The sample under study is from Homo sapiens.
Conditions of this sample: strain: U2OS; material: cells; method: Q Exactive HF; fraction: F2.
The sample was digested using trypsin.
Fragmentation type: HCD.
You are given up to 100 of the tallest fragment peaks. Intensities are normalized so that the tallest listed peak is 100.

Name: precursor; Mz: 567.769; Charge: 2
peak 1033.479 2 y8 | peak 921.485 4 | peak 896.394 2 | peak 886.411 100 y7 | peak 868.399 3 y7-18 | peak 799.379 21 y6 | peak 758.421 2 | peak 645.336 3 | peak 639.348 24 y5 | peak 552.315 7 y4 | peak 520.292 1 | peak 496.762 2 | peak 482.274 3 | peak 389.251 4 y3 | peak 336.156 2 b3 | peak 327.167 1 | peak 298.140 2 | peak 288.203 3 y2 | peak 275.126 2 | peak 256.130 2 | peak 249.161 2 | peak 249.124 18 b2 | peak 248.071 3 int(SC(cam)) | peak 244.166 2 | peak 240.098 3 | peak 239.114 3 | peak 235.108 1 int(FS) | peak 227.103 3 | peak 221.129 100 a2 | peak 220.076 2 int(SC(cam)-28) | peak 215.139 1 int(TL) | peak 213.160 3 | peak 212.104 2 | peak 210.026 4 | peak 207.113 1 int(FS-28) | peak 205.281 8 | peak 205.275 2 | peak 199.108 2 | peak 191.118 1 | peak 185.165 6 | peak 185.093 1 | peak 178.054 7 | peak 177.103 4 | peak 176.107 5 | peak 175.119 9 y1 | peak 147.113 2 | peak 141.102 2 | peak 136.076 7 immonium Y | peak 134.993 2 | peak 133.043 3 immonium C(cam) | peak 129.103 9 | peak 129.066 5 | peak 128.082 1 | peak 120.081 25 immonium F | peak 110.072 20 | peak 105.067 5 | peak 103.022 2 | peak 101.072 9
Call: TFSC(cam)SYTLR
Assignment confidence: high
Elemental formula: C49H75N13O16S | Monoisotopic mass: 1133.5175 Da | Backbone bonds with an ion: 8 of 8 | Source protein: Zinc finger and BTB domain-containing protein 3 (ZBTB3, Q9H5J0) | Species: Homo sapiens | Neutral mass: 1133.523 Da | Residues whose order the peaks leave open: none